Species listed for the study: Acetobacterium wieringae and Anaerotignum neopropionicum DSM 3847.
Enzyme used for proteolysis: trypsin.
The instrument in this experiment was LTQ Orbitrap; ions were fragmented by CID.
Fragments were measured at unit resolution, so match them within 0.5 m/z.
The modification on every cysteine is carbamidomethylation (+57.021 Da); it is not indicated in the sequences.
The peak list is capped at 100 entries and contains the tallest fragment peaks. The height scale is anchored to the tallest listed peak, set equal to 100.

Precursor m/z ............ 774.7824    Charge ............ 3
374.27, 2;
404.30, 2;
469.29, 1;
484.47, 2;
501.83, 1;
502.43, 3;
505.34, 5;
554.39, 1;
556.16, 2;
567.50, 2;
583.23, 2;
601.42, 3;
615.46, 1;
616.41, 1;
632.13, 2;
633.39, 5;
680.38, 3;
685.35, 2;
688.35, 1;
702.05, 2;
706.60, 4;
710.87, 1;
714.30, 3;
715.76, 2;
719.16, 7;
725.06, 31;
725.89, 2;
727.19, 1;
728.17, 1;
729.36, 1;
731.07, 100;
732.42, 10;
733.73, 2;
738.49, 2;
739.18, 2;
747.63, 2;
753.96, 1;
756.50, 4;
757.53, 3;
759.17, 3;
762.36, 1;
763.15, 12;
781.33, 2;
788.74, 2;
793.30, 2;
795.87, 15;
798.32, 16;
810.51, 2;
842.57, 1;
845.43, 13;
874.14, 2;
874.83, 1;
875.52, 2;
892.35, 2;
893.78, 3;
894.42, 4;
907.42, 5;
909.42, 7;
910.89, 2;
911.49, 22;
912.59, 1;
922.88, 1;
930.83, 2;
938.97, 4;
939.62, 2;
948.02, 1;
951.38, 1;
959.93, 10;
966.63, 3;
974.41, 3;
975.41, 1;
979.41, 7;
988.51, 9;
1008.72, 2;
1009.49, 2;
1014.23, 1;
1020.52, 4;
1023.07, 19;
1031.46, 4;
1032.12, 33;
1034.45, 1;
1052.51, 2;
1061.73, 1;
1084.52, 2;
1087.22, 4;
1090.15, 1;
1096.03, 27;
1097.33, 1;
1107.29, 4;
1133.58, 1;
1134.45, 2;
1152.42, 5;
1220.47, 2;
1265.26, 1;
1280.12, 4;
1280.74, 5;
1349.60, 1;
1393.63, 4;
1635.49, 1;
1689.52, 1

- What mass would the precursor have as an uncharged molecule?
  In daltons, 2321.325, from (m/z − 1.00728) × 3.

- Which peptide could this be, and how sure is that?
  ISNIQEILPVLEQIVQTGSKL - 0.99

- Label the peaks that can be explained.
  y4+ 404.30, y5+ 505.34, y6+ 633.39, y7+ 732.42, y13++ 706.60, y14++ 763.15, b5+ 556.16, b7+ 798.32, b8+ 911.49, b14++ 795.87, b16++ 909.42, b17++ 959.93, b18++ 988.51, b19++ 1032.12, y7-H2O+ 714.30, b8-NH3+ 894.42, b19-H2O++ 1023.07, b20-H2O++ 1087.22, y8+ or b15++ 845.43, b20++ or y20-H2O++ 1096.03, b8+ M+1 912.59

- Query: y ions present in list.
  y4, y5, y6, y7, y13 and y14.

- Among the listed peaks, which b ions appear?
  b5, b7, b8, b14, b16, b17, b18 and b19.

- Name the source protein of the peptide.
  Chaperonin GroEL (groL, A0A1F2PEH1, Acetobacterium wieringae), residues 225 to 245.

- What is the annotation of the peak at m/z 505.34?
  At m/z 505.34 the ion is y5+, which denotes the last 5 residues (TGSKL), charge 1+.